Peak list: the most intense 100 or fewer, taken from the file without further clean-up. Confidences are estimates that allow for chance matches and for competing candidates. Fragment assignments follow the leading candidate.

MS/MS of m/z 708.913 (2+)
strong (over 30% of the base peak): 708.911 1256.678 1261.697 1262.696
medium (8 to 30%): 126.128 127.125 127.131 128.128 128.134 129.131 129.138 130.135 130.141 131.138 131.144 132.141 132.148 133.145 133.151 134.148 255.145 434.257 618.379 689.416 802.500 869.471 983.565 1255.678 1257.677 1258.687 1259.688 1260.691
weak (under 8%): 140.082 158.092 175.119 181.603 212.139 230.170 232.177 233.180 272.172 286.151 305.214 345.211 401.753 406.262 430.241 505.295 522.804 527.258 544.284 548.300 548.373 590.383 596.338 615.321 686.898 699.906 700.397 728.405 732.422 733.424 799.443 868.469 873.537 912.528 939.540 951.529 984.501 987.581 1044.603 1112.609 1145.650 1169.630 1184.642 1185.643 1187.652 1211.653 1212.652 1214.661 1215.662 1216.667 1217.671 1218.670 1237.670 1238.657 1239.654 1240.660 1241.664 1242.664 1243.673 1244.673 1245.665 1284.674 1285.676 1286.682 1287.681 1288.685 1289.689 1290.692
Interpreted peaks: 126.128 reporter ion, 127.125 reporter ion, 127.131 reporter ion, 128.128 reporter ion, 128.134 reporter ion, 129.131 reporter ion, 129.138 reporter ion, 130.135 reporter ion, 130.141 reporter ion, 131.138 reporter ion, 131.144 reporter ion, 132.141 reporter ion, 132.148 reporter ion, 133.145 reporter ion, 133.151 reporter ion, 134.148 reporter ion, 158.092 y(1)-NH3, 175.119 y(1), 255.145 y(2)-NH3, 272.172 y(2), 305.214 cleaved tag, 406.262 a(1), 430.241 y(4), 434.257 b(1), 505.295 b(2), 527.258 y(5)-NH3, 544.284 y(5), 590.383 a(3), 615.321 y(6), 618.379 b(3), 689.416 b(4), 699.906 precursor-H2O++, 700.397 precursor-NH3++, 708.911 precursor++, 728.405 y(7), 799.443 y(8), 802.500 b(5), 873.537 b(6), 912.528 y(9), 983.565 y(10), 987.581 b(7), 1044.603 b(8), 1145.650 b(9)
Sequence: [+304.2071]-EALALANGTPR
How sure: 99%
Alternatives: nothing close
Molecular formula: C55[13C]7H106N16[15N]2O19
Theoretical neutral mass: 1415.8057 Da
Share of listed intensity explained: 59%
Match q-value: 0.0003
Stretches of unproven order: none

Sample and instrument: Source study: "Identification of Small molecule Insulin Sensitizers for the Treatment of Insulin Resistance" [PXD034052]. The origin of the sample is Mus musculus. Experimental condition: multiplex: pooled TMTpro-16plex channels of mixed experimental conditions. The peptides come from proteins digested with trypsin. Which instrument and fragmentation? Orbitrap Eclipse and HCD.